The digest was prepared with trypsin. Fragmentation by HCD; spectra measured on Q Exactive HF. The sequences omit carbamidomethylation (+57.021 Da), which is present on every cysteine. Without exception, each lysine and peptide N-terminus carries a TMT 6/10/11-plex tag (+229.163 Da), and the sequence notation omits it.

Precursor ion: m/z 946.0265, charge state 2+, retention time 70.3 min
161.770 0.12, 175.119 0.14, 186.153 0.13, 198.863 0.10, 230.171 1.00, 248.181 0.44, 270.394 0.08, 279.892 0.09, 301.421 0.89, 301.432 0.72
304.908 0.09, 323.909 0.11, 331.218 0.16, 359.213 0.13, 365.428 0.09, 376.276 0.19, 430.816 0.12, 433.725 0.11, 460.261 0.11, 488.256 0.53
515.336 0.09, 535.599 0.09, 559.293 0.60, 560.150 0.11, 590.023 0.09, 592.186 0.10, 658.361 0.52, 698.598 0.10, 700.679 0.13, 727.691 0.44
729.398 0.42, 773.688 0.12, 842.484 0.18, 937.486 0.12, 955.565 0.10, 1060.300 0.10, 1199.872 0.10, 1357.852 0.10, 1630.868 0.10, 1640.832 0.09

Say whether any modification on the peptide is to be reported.
None to report.

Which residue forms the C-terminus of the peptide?
Lysine, K.

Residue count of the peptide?
13 residues in total.

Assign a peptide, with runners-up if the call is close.
EEAVALLTSEENK (99%)

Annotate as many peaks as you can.
230.17 (intact tag); 559.29 (b3+); 488.26 (b2+); 658.36 (b4+); 729.40 (b5+); 376.28 (y1+); 842.48 (b6+); 331.22 (a1+); 359.21 (b1+); 460.26 (a2+); 955.57 (b7+)

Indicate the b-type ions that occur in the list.
b1, b2, b3, b4, b5, b6 and b7.

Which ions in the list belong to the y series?
y1.